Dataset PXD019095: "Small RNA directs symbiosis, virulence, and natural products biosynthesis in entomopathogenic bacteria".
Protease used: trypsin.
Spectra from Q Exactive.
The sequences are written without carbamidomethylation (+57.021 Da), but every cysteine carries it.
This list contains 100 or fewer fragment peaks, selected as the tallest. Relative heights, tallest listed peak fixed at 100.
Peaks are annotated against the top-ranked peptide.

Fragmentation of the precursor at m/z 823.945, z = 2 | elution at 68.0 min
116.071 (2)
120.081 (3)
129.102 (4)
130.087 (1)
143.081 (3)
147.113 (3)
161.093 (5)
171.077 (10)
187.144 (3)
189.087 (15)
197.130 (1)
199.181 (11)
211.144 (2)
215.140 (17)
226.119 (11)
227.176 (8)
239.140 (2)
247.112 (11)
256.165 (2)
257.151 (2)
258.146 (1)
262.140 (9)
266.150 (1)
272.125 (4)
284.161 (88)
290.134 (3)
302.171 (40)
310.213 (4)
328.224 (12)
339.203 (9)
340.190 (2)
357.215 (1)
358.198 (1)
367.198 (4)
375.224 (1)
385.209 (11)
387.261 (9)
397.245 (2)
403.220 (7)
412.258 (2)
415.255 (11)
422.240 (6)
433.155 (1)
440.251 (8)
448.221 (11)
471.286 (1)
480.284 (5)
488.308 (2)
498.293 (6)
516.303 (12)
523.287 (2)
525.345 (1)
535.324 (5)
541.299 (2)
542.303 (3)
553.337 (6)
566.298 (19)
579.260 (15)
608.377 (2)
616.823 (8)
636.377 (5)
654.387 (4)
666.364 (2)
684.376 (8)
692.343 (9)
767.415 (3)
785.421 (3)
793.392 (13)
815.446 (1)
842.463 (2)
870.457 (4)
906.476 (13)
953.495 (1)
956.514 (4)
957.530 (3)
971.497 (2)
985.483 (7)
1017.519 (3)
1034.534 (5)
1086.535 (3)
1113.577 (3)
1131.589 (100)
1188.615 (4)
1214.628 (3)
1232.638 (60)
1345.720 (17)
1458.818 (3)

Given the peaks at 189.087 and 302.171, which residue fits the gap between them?
The gap equals 113.084 and corresponds to leucine or isoleucine (L/I), which has a residue mass of 113.084.

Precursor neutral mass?
Evaluating 2 × (m/z − 1.00728) gives 1645.875 Da.

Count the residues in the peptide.
Length: 14 residues.

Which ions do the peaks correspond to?
y1-H2O (129.10), y1-NH3 (130.09), y1 (147.11), a2 (161.09), b2-H2O (171.08), internal-TL-CO (187.14), b2 (189.09), internal-TL-H2O (197.13), internal-LI-CO (199.18), internal-TL (215.14), internal-PQ (226.12), internal-LI (227.18), y2 (262.14), b3-H2O (284.16), b3 (302.17), internal-TLI-H2O (310.21), internal-TLI (328.22), internal-PQL (339.20), a4 (387.26), b4-H2O (397.25), b4 (415.26), internal-MWD (433.16), internal-ITPQ (440.25), y3 (448.22), a5 (488.31), b5-H2O (498.29), b5 (516.30), internal-PQLTL (553.34), y9++ (566.30), y4 (579.26), y10++ (616.82), internal-PQLTLM (684.38), y5 (692.34), y6 (793.39), y7 (906.48), y8 (1034.53), y9-H2O (1113.58), y9 (1131.59), y10-H2O (1214.63), y10 (1232.64), y11 (1345.72)

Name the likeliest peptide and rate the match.
STLITPQLTLMWDK
Probability correct: 99%

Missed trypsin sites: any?
None.

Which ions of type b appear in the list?
b2, b3, b4 and b5.

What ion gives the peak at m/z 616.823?
The peak at m/z 616.823 is y10++: the last 10 residues (TPQLTLMWDK), charge 2+.